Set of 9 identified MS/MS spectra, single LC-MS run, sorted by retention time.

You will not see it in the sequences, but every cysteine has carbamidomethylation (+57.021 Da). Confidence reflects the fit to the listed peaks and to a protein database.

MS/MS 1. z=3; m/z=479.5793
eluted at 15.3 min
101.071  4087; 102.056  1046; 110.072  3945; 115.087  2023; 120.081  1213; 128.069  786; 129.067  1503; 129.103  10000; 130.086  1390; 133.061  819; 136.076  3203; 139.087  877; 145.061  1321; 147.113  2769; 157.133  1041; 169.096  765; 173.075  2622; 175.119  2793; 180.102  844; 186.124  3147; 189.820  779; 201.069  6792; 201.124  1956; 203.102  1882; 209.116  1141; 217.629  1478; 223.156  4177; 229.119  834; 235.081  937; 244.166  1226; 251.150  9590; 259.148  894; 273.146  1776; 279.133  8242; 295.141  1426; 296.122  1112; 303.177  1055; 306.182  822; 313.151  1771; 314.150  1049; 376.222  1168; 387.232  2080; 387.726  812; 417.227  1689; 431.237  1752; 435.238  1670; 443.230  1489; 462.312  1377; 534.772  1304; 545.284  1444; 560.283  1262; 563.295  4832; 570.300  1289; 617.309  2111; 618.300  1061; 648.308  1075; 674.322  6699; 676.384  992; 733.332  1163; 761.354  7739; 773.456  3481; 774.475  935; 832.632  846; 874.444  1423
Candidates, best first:
  HLPSQLSGGEQQR 99%
Fragment matches:
101.071  4087 [Imm-Q]; 102.056  1046 [Imm-E]; 110.072  3945 [Imm-H]; 115.087  2023 [?]; 120.081  1213 [?]; 128.069  786 [?]; 129.067  1503 [?]; 129.103  10000 [?]; 130.086  1390 [?]; 133.061  819 [?]; 136.076  3203 [?]; 139.087  877 [?]; 145.061  1321 [?]; 147.113  2769 [?]; 157.133  1041 [?]; 169.096  765 [?]; 173.075  2622 [?]; 175.119  2793 [y1]; 180.102  844 [?]; 186.124  3147 [?]; 189.820  779 [?]; 201.069  6792 [?]; 201.124  1956 [?]; 203.102  1882 [?]; 209.116  1141 [b4-H2O++]; 217.629  1478 [?]; 223.156  4177 [a2]; 229.119  834 [?]; 235.081  937 [?]; 244.166  1226 [?]; 251.150  9590 [b2]; 259.148  894 [?]; 273.146  1776 [b5-H2O++]; 279.133  8242 [?]; 295.141  1426 [int. PSQ-H2O]; 296.122  1112 [?]; 303.177  1055 [y2]; 306.182  822 [?]; 313.151  1771 [int. PSQ]; 314.150  1049 [?]; 376.222  1168 [?]; 387.232  2080 [?]; 387.726  812 [?]; 417.227  1689 [b4-H2O]; 431.237  1752 [y3]; 435.238  1670 [b4]; 443.230  1489 [?]; 462.312  1377 [?]; 534.772  1304 [?]; 545.284  1444 [b5-H2O]; 560.283  1262 [y4]; 563.295  4832 [b5]; 570.300  1289 [?]; 617.309  2111 [y5]; 618.300  1061 [?]; 648.308  1075 [?]; 674.322  6699 [y6]; 676.384  992 [b6]; 733.332  1163 [?]; 761.354  7739 [y7]; 773.456  3481 [?]; 774.475  935 [?]; 832.632  846 [?]; 874.444  1423 [y8]

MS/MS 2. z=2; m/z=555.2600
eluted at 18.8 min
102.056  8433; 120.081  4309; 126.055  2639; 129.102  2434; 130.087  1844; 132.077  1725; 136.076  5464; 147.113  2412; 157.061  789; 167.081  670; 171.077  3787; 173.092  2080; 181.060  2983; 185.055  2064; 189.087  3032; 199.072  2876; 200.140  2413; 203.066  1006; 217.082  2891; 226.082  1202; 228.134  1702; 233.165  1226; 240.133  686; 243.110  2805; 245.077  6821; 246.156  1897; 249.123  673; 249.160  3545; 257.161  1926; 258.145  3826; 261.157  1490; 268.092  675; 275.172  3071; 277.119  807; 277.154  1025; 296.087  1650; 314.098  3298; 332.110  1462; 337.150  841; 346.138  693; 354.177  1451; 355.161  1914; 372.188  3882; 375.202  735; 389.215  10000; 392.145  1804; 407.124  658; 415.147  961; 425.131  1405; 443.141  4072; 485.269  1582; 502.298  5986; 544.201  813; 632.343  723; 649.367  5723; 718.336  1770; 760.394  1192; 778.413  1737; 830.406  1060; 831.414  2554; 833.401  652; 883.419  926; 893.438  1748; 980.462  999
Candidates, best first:
  ESDEFINQK 99%
Fragment matches:
102.056  8433 [a1]; 120.081  4309 [Imm-F]; 126.055  2639 [?]; 129.102  2434 [y1-H2O]; 130.087  1844 [y1-NH3]; 132.077  1725 [?]; 136.076  5464 [?]; 147.113  2412 [y1]; 157.061  789 [?]; 167.081  670 [?]; 171.077  3787 [?]; 173.092  2080 [?]; 181.060  2983 [?]; 185.055  2064 [int. SD-H2O]; 189.087  3032 [a2]; 199.072  2876 [b2-H2O]; 200.140  2413 [int. IN-CO]; 203.066  1006 [int. SD]; 217.082  2891 [b2]; 226.082  1202 [?]; 228.134  1702 [int. IN]; 233.165  1226 [?]; 240.133  686 [?]; 243.110  2805 [int. NQ]; 245.077  6821 [int. DE]; 246.156  1897 [?]; 249.123  673 [int. EF-CO]; 249.160  3545 [?]; 257.161  1926 [y2-H2O]; 258.145  3826 [y2-NH3]; 261.157  1490 [?]; 268.092  675 [?]; 275.172  3071 [y2]; 277.119  807 [int. EF]; 277.154  1025 [?]; 296.087  1650 [?]; 314.098  3298 [b3-H2O]; 332.110  1462 [b3]; 337.150  841 [?]; 346.138  693 [?]; 354.177  1451 [?]; 355.161  1914 [?]; 372.188  3882 [y3-NH3]; 375.202  735 [int. FIN]; 389.215  10000 [y3]; 392.145  1804 [int. DEF]; 407.124  658 [?]; 415.147  961 [?]; 425.131  1405 [?]; 443.141  4072 [b4-H2O]; 485.269  1582 [y4-NH3]; 502.298  5986 [y4]; 544.201  813 [?]; 632.343  723 [y5-NH3]; 649.367  5723 [y5]; 718.336  1770 [?]; 760.394  1192 [y6-H2O]; 778.413  1737 [y6]; 830.406  1060 [?]; 831.414  2554 [?]; 833.401  652 [?]; 883.419  926 [?]; 893.438  1748 [y7]; 980.462  999 [y8]

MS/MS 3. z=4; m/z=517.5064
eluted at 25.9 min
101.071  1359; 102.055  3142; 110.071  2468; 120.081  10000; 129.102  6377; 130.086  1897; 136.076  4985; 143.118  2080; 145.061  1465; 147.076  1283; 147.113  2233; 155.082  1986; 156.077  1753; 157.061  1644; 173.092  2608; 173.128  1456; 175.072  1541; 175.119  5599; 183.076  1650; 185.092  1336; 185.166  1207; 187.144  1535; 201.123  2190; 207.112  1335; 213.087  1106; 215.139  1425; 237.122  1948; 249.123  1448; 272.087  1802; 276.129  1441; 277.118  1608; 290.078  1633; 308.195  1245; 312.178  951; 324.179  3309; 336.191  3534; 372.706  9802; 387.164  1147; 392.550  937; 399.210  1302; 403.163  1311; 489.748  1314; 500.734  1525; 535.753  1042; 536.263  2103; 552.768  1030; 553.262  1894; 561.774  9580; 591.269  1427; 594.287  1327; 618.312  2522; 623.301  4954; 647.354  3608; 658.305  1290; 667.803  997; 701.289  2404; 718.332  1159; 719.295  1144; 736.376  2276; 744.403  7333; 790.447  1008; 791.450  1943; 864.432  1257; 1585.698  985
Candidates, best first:
  CEITGTGLISGNQISHSHR 99%
Fragment matches:
101.071  1359 [Imm-Q]; 102.055  3142 [Imm-E]; 110.071  2468 [Imm-H]; 120.081  10000 [?]; 129.102  6377 [?]; 130.086  1897 [?]; 136.076  4985 [?]; 143.118  2080 [?]; 145.061  1465 [?]; 147.076  1283 [?]; 147.113  2233 [?]; 155.082  1986 [?]; 156.077  1753 [?]; 157.061  1644 [?]; 173.092  2608 [?]; 173.128  1456 [?]; 175.072  1541 [?]; 175.119  5599 [y1]; 183.076  1650 [?]; 185.092  1336 [?]; 185.166  1207 [?]; 187.144  1535 [?]; 201.123  2190 [?]; 207.112  1335 [?]; 213.087  1106 [?]; 215.139  1425 [?]; 237.122  1948 [?]; 249.123  1448 [?]; 272.087  1802 [?]; 276.129  1441 [?]; 277.118  1608 [?]; 290.078  1633 [b2]; 308.195  1245 [?]; 312.178  951 [y2]; 324.179  3309 [?]; 336.191  3534 [?]; 372.706  9802 [?]; 387.164  1147 [int. SGNQ]; 392.550  937 [?]; 399.210  1302 [y3]; 403.163  1311 [b3]; 489.748  1314 [y8++]; 500.734  1525 [?]; 535.753  1042 [?]; 536.263  2103 [y4]; 552.768  1030 [y10-H2O++]; 553.262  1894 [y10-NH3++]; 561.774  9580 [y10++]; 591.269  1427 [?]; 594.287  1327 [?]; 618.312  2522 [y11++]; 623.301  4954 [y5]; 647.354  3608 [?]; 658.305  1290 [?]; 667.803  997 [?]; 701.289  2404 [b7-H2O]; 718.332  1159 [?]; 719.295  1144 [b7]; 736.376  2276 [y6]; 744.403  7333 [?]; 790.447  1008 [?]; 791.450  1943 [?]; 864.432  1257 [y7]; 1585.698  985 [?]

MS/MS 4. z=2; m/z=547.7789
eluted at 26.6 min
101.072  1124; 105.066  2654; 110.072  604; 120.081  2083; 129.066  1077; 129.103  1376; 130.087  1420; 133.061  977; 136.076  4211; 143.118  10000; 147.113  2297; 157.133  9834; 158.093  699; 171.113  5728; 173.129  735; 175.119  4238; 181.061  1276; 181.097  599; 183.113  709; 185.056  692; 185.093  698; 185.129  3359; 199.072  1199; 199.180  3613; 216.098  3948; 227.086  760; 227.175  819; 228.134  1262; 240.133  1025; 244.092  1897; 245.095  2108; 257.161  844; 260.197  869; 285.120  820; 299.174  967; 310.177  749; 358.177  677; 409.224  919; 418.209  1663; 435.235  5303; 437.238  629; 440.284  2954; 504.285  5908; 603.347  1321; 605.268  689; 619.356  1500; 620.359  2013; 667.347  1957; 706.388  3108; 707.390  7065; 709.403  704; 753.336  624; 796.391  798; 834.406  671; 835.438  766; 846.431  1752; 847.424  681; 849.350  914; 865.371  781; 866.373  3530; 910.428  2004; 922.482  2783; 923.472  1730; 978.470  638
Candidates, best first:
  ALNEYPM(+15.99)LK 99%
Fragment matches:
101.072  1124 [?]; 105.066  2654 [?]; 110.072  604 [?]; 120.081  2083 [?]; 129.066  1077 [?]; 129.103  1376 [y1-H2O]; 130.087  1420 [y1-NH3]; 133.061  977 [?]; 136.076  4211 [Imm-Y]; 143.118  10000 [?]; 147.113  2297 [y1]; 157.133  9834 [a2]; 158.093  699 [?]; 171.113  5728 [?]; 173.129  735 [?]; 175.119  4238 [?]; 181.061  1276 [?]; 181.097  599 [?]; 183.113  709 [?]; 185.056  692 [?]; 185.093  698 [?]; 185.129  3359 [b2]; 199.072  1199 [?]; 199.180  3613 [?]; 216.098  3948 [?]; 227.086  760 [?]; 227.175  819 [?]; 228.134  1262 [?]; 240.133  1025 [?]; 244.092  1897 [?]; 245.095  2108 [?]; 257.161  844 [?]; 260.197  869 [y2]; 285.120  820 [?]; 299.174  967 [b3]; 310.177  749 [?]; 358.177  677 [int. PM(+15.99)L]; 409.224  919 [?]; 418.209  1663 [?]; 435.235  5303 [?]; 437.238  629 [?]; 440.284  2954 [y4-CH4SO]; 504.285  5908 [y4]; 603.347  1321 [y5-CH4SO]; 605.268  689 [?]; 619.356  1500 [?]; 620.359  2013 [?]; 667.347  1957 [y5]; 706.388  3108 [?]; 707.390  7065 [?]; 709.403  704 [?]; 753.336  624 [?]; 796.391  798 [y6]; 834.406  671 [?]; 835.438  766 [?]; 846.431  1752 [y7-CH4SO]; 847.424  681 [?]; 849.350  914 [?]; 865.371  781 [?]; 866.373  3530 [?]; 910.428  2004 [y7]; 922.482  2783 [?]; 923.472  1730 [?]; 978.470  638 [?]

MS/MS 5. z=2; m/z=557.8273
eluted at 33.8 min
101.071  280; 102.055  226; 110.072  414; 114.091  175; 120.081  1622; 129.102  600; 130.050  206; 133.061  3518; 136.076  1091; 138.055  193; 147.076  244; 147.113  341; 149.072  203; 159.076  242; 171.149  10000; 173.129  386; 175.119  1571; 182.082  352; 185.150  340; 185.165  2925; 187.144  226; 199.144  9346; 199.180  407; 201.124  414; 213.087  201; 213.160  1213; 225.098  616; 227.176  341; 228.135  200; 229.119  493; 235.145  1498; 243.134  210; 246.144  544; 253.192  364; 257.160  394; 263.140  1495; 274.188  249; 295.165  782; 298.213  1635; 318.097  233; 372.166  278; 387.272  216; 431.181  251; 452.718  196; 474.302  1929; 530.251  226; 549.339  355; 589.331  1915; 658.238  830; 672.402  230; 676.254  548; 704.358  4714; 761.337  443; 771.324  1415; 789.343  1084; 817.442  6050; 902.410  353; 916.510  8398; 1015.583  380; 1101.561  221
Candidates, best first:
  VVVIDDSIVR 99%
Fragment matches:
101.071  280 [?]; 102.055  226 [?]; 110.072  414 [?]; 114.091  175 [?]; 120.081  1622 [?]; 129.102  600 [?]; 130.050  206 [?]; 133.061  3518 [?]; 136.076  1091 [?]; 138.055  193 [?]; 147.076  244 [?]; 147.113  341 [?]; 149.072  203 [?]; 159.076  242 [?]; 171.149  10000 [a2]; 173.129  386 [int. SI-CO]; 175.119  1571 [y1]; 182.082  352 [?]; 185.150  340 [?]; 185.165  2925 [int. VI-CO]; 187.144  226 [?]; 199.144  9346 [b2]; 199.180  407 [?]; 201.124  414 [int. SI]; 213.087  201 [?]; 213.160  1213 [int. VI]; 225.098  616 [?]; 227.176  341 [?]; 228.135  200 [?]; 229.119  493 [int. ID]; 235.145  1498 [?]; 243.134  210 [?]; 246.144  544 [?]; 253.192  364 [?]; 257.160  394 [y2-NH3]; 263.140  1495 [?]; 274.188  249 [y2]; 295.165  782 [?]; 298.213  1635 [b3]; 318.097  233 [?]; 372.166  278 [?]; 387.272  216 [y3]; 431.181  251 [int. IDDS]; 452.718  196 [?]; 474.302  1929 [y4]; 530.251  226 [?]; 549.339  355 [?]; 589.331  1915 [y5]; 658.238  830 [?]; 672.402  230 [?]; 676.254  548 [?]; 704.358  4714 [y6]; 761.337  443 [?]; 771.324  1415 [?]; 789.343  1084 [?]; 817.442  6050 [y7]; 902.410  353 [?]; 916.510  8398 [y8]; 1015.583  380 [y9]; 1101.561  221 [?]

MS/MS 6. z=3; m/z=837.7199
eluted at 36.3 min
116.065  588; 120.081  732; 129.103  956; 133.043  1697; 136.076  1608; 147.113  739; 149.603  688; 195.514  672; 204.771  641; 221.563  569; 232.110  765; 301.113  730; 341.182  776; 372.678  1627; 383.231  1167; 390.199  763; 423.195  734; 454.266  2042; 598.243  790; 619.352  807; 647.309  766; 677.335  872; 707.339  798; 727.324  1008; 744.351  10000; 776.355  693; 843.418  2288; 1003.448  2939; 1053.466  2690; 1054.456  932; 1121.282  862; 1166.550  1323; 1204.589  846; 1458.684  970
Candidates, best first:
  KQEASYCSVLGDGLCVPEQNEK 90%
Fragment matches:
116.065  588 [?]; 120.081  732 [?]; 129.103  956 [y1-H2O]; 133.043  1697 [Imm-C(cam)]; 136.076  1608 [Imm-Y]; 147.113  739 [y1]; 149.603  688 [?]; 195.514  672 [?]; 204.771  641 [?]; 221.563  569 [?]; 232.110  765 [?]; 301.113  730 [?]; 341.182  776 [?]; 372.678  1627 [y6++]; 383.231  1167 [?]; 390.199  763 [y3]; 423.195  734 [?]; 454.266  2042 [?]; 598.243  790 [int. PEQNE]; 619.352  807 [?]; 647.309  766 [?]; 677.335  872 [?]; 707.339  798 [b6]; 727.324  1008 [y6-NH3]; 744.351  10000 [y6]; 776.355  693 [?]; 843.418  2288 [y7]; 1003.448  2939 [y8]; 1053.466  2690 [b9]; 1054.456  932 [?]; 1121.282  862 [?]; 1166.550  1323 [b10]; 1204.589  846 [?]; 1458.684  970 [y13]

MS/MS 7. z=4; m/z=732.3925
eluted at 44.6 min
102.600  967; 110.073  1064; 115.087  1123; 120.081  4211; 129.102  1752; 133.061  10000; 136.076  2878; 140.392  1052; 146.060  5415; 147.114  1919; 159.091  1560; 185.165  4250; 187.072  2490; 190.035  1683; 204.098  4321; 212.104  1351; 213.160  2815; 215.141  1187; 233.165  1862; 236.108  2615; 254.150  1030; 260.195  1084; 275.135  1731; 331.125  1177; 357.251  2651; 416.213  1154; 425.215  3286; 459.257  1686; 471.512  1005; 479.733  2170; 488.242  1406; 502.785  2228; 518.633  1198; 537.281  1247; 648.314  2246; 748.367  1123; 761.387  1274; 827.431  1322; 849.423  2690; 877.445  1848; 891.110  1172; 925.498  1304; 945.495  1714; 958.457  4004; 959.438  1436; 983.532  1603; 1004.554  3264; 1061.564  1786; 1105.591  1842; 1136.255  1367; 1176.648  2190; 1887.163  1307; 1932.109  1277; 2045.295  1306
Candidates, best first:
  IAHTNPNTLVIVDNTFATPYMQKPLK 90%
Fragment matches:
102.600  967 [?]; 110.073  1064 [Imm-H]; 115.087  1123 [?]; 120.081  4211 [Imm-F]; 129.102  1752 [y1-H2O]; 133.061  10000 [?]; 136.076  2878 [Imm-Y]; 140.392  1052 [?]; 146.060  5415 [?]; 147.114  1919 [y1]; 159.091  1560 [?]; 185.165  4250 [?]; 187.072  2490 [?]; 190.035  1683 [?]; 204.098  4321 [?]; 212.104  1351 [?]; 213.160  2815 [?]; 215.141  1187 [?]; 233.165  1862 [?]; 236.108  2615 [?]; 254.150  1030 [?]; 260.195  1084 [y2]; 275.135  1731 [?]; 331.125  1177 [int. DNT]; 357.251  2651 [y3]; 416.213  1154 [b8-H2O++]; 425.215  3286 [b8++]; 459.257  1686 [?]; 471.512  1005 [?]; 479.733  2170 [?]; 488.242  1406 [?]; 502.785  2228 [y8++]; 518.633  1198 [?]; 537.281  1247 [b5]; 648.314  2246 [?]; 748.367  1123 [b7]; 761.387  1274 [y13-NH3++]; 827.431  1322 [y14++]; 849.423  2690 [b8]; 877.445  1848 [?]; 891.110  1172 [?]; 925.498  1304 [?]; 945.495  1714 [b9-NH3]; 958.457  4004 [?]; 959.438  1436 [?]; 983.532  1603 [?]; 1004.554  3264 [y8]; 1061.564  1786 [b10]; 1105.591  1842 [y9]; 1136.255  1367 [?]; 1176.648  2190 [y10]; 1887.163  1307 [?]; 1932.109  1277 [?]; 2045.295  1306 [?]

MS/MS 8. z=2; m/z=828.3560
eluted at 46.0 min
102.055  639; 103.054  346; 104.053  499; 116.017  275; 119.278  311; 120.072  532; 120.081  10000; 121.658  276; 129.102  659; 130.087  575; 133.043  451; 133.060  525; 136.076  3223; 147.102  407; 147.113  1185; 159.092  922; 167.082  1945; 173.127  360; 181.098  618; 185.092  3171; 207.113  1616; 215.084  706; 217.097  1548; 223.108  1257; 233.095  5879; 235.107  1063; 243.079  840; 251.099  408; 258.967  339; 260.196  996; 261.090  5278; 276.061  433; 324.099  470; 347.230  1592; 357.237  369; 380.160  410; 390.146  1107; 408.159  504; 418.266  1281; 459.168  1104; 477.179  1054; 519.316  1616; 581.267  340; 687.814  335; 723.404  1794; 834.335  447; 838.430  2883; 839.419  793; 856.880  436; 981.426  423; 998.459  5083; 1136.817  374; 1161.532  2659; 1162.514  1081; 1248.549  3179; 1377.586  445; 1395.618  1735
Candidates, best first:
  EMFSYCDGFTASLK 99%
Fragment matches:
102.055  639 [a1]; 103.054  346 [?]; 104.053  499 [Imm-M]; 116.017  275 [?]; 119.278  311 [?]; 120.072  532 [?]; 120.081  10000 [Imm-F]; 121.658  276 [?]; 129.102  659 [y1-H2O]; 130.087  575 [y1-NH3]; 133.043  451 [Imm-C(cam)]; 133.060  525 [?]; 136.076  3223 [Imm-Y]; 147.102  407 [?]; 147.113  1185 [y1]; 159.092  922 [?]; 167.082  1945 [?]; 173.127  360 [?]; 181.098  618 [?]; 185.092  3171 [?]; 207.113  1616 [int. FS-CO]; 215.084  706 [?]; 217.097  1548 [int. FS-H2O]; 223.108  1257 [?]; 233.095  5879 [a2]; 235.107  1063 [int. FS]; 243.079  840 [b2-H2O]; 251.099  408 [?]; 258.967  339 [?]; 260.196  996 [y2]; 261.090  5278 [b2]; 276.061  433 [?]; 324.099  470 [int. YC]; 347.230  1592 [y3]; 357.237  369 [?]; 380.160  410 [a3]; 390.146  1107 [b3-H2O]; 408.159  504 [b3]; 418.266  1281 [y4]; 459.168  1104 [?]; 477.179  1054 [b4-H2O]; 519.316  1616 [y5]; 581.267  340 [y10++]; 687.814  335 [?]; 723.404  1794 [y7]; 834.335  447 [?]; 838.430  2883 [y8]; 839.419  793 [?]; 856.880  436 [?]; 981.426  423 [y9-NH3]; 998.459  5083 [y9]; 1136.817  374 [?]; 1161.532  2659 [y10]; 1162.514  1081 [?]; 1248.549  3179 [y11]; 1377.586  445 [?]; 1395.618  1735 [y12]

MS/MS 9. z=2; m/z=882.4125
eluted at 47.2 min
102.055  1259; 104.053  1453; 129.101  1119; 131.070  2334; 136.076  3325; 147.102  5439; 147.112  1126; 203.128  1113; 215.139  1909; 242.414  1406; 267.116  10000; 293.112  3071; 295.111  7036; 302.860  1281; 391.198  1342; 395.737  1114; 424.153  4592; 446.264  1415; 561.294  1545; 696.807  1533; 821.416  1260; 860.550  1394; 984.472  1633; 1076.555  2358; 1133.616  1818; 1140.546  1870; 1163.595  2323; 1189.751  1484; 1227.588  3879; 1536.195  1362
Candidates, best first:
  MYEISGVYM(+15.99)LDEGLK 99%
Fragment matches:
102.055  1259 [Imm-E]; 104.053  1453 [Imm-M]; 129.101  1119 [y1-H2O]; 131.070  2334 [?]; 136.076  3325 [Imm-Y]; 147.102  5439 [?]; 147.112  1126 [y1]; 203.128  1113 [?]; 215.139  1909 [?]; 242.414  1406 [?]; 267.116  10000 [a2]; 293.112  3071 [int. YE]; 295.111  7036 [b2]; 302.860  1281 [?]; 391.198  1342 [?]; 395.737  1114 [?]; 424.153  4592 [b3]; 446.264  1415 [y4]; 561.294  1545 [y5]; 696.807  1533 [?]; 821.416  1260 [y7]; 860.550  1394 [?]; 984.472  1633 [y8]; 1076.555  2358 [?]; 1133.616  1818 [?]; 1140.546  1870 [y10]; 1163.595  2323 [y11-CH4SO]; 1189.751  1484 [?]; 1227.588  3879 [y11]; 1536.195  1362 [?]

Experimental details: The digesting enzyme was trypsin. Mass spectrometer: Q Exactive HF. Fragmentation method: HCD.